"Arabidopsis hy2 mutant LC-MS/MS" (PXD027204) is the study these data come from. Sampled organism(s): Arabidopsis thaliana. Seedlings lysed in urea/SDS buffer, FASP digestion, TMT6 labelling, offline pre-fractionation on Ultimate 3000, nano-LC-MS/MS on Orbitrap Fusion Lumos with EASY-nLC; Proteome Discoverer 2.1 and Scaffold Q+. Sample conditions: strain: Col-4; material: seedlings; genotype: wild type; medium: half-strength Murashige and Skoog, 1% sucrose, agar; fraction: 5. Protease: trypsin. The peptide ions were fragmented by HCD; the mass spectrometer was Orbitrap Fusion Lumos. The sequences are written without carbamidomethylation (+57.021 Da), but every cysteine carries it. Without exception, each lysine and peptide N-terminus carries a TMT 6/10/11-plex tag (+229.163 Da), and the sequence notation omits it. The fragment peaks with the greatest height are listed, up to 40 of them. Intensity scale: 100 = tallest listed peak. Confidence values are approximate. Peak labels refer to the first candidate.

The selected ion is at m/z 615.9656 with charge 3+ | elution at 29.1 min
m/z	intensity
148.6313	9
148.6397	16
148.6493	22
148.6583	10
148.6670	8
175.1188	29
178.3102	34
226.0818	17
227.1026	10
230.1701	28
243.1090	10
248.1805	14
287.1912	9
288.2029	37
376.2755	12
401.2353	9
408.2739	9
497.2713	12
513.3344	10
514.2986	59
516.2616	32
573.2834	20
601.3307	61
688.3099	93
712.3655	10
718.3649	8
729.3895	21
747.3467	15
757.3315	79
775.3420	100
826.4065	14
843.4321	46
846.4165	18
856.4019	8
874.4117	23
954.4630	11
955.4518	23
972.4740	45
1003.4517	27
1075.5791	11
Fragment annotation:
175.1188 y1
288.2029 y2
514.2986 y4
601.3307 y5
729.3895 y6
843.4321 y7
972.4740 y8
287.1912 b1
401.2353 b3
516.2616 b4
573.2834 b5
688.3099 b6
775.3420 b7
874.4117 b8
1003.4517 b9
497.2713 y4-NH3
712.3655 y6-NH3
826.4065 y7-NH3
954.4630 y8-H2O
955.4518 y8-NH3
757.3315 b7-H2O
856.4019 b8-H2O
747.3467 a7
846.4165 a8
227.1026 internal PE
243.1090 internal NQ
230.1701 intact tag
Putative peptide: GGGDGDSVENQSPELR [high]
Mods: only the fixed ones | Elemental formula: C71[13C]4H121N22[15N]O31 | Backbone bonds with an ion: 13 of 15 | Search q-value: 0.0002 | Observed mass: 1844.875 Da | Residues the ladder does not order: P13-E14